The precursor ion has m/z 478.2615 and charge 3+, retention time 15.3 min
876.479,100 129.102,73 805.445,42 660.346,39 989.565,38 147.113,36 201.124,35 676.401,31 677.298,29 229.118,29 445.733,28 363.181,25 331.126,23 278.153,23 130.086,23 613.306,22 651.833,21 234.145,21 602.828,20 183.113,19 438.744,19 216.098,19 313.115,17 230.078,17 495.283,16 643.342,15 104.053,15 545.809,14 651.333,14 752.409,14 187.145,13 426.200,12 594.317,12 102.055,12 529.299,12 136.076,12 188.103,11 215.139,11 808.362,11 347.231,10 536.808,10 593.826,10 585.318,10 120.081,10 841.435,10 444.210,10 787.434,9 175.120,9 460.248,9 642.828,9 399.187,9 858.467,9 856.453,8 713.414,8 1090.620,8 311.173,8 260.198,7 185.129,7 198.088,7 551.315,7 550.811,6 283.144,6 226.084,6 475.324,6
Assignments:
147.113 → y1
234.145 → y2
347.231 → y3
475.324 → y4
676.401 → y6
805.445 → y7
876.479 → y8
438.744 → y8(2+)
989.565 → y9
495.283 → y9(2+)
1090.620 → y10
545.809 → y10(2+)
602.828 → y11(2+)
660.346 → y12(2+)
229.118 → b2
444.210 → b4
129.102 → y1-H2O
130.086 → y1-NH3
787.434 → y7-H2O
858.467 → y8-H2O
536.808 → y10-H2O(2+)
593.826 → y11-H2O(2+)
594.317 → y11-NH3(2+)
651.333 → y12-H2O(2+)
651.833 → y12-NH3(2+)
426.200 → b4-H2O
201.124 → a2
185.129 → LA internal
187.145 → TL-CO internal
188.103 → NT-CO internal
198.088 → NT-H2O internal
215.139 → TL internal
216.098 → NT internal
230.078 → DN internal
313.115 → DNT-H2O internal
331.126 → DNT internal
102.055 → imm(E)
Candidate sequences:
1. LDNTLAESNKLSK (almost certain)
Mods: none | Chemical formula: C60H105N17O23 | Calculated monoisotopic mass: 1431.7569 Da | Matched intensity: 70% | Bond coverage: 11 of 12 | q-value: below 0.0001 | Source protein: Serine--tRNA ligase (Celly_1767, F0RBG9) | Species: Cellulophaga lytica | Order not fixed by the main ion series: S8-N9

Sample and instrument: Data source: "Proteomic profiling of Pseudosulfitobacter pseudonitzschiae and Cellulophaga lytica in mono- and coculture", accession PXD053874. Species in the dataset: Cellulophaga lytica and Pseudosulfitobacter pseudonitzschiae. Sample details: material: cells from agar colonies; medium: RMAR agar (1.2% agar). Cleavage enzyme: trypsin. Spectra were recorded on Orbitrap Exploris 480 using HCD fragmentation.